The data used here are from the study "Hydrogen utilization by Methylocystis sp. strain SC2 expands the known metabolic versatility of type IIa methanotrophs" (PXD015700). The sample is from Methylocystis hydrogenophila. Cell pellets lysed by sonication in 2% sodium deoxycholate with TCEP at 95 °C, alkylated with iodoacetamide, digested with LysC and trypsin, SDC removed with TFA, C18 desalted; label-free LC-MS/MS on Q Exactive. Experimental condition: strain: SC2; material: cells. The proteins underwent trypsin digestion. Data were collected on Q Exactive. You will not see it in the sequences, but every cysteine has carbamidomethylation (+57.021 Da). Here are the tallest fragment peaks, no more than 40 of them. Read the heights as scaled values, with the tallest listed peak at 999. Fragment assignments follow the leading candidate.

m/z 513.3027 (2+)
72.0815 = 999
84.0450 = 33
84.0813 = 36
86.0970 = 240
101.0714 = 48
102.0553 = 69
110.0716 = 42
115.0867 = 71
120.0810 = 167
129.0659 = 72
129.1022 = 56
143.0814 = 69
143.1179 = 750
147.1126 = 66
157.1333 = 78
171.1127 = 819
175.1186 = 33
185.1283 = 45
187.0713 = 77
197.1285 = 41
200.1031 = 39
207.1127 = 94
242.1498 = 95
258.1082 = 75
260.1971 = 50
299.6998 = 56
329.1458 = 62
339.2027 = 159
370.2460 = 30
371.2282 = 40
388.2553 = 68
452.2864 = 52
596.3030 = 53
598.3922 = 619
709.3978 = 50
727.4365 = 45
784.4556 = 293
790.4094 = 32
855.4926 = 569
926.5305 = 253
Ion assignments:
147.1126,y1 +K
260.1971,y2 +L
388.2553,y3 +Q
598.3922,y5 +PL
299.6998,y5++
727.4365,y6 +E
784.4556,y7 +G
855.4926,y8 +A
926.5305,y9 +A
171.1127,b2 +VA
242.1498,b3 +A
129.1022,y1-H2O
370.2460,y3-H2O
371.2282,y3-NH3
143.1179,a2
115.0867,int. AA-CO
129.0659,int. AG
143.0814,int. AA
187.0713,int. GE
200.1031,int. AAG
258.1082,int. AGE
329.1458,int. AAGE
339.2027,int. PLQ
452.2864,int. PLQL
72.0815,V immonium
84.0450,E-H2O immonium
84.0813,K-NH3 immonium
86.0970,L/I immonium
101.0714,Q immonium
102.0553,E immonium
Call: VAAGEPLQLK (prob. 99%)
Modifications: none | Precursor error: -0.8 ppm | Share of listed intensity explained: 90% | Bond coverage: 8 of 9 | Order taken from the database: P6-L7